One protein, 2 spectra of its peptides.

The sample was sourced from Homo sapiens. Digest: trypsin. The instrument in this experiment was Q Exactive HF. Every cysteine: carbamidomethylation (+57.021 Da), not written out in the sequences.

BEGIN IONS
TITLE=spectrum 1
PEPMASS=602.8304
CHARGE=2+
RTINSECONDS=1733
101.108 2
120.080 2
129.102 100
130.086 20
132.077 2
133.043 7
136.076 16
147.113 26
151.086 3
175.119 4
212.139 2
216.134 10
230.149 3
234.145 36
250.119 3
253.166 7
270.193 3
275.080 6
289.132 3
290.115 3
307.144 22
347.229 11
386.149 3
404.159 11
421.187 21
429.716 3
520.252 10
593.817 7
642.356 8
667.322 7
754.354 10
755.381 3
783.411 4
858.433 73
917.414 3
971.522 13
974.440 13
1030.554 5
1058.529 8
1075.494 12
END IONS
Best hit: LRVSGETDLSK, probability 0.99
Annotated peaks: 101.108: imm K, 129.102: y1-H2O+, 130.086: y1-NH3+, 147.113: y1+, 216.134: y2-H2O+, 234.145: y2+, 253.166: b2-NH3+, 270.193: b2+, 347.229: y3+, 429.716: b8++, 642.356: b6+, 858.433: b8+, 971.522: b9+

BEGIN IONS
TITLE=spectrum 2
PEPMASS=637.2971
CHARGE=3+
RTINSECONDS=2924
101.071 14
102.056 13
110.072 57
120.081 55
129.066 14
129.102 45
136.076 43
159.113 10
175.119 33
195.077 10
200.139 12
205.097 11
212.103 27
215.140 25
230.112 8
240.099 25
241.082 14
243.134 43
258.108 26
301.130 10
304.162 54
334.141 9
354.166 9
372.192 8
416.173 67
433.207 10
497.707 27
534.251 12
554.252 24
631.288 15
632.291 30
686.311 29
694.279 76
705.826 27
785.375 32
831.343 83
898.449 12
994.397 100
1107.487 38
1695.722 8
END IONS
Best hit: QELEFGVIYHCTEER, probability 0.99
Annotated peaks: 101.071: a1+, 102.056: imm E, 110.072: imm H, 120.081: imm F, 136.076: imm Y, 175.119: y1+, 205.097: internal FG, 215.140: internal EL-CO, 230.112: a2+, 240.099: b2-H2O+, 241.082: b2-NH3+, 243.134: internal EL, 258.108: b2+, 301.130: internal YH, 304.162: y2+, 334.141: internal EFG, 354.166: b3-NH3+, 416.173: y6++, 433.207: y3+, 497.707: y7++, 534.251: y4+, 554.252: y8++, 631.288: p-H2O+++, 632.291: y10++, 686.311: b6-H2O+, 694.279: y5+, 705.826: y11++, 785.375: b7-H2O+, 831.343: y6+, 994.397: y7+, 1107.487: y8+

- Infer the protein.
  Inositol monophosphatase 2 (IMPA2, O14732).

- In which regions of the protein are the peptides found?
  QELEFGVIYHCTEER (126-140), LRVSGETDLSK (157-167).

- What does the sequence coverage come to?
  26 of 288 residues, which is 9%.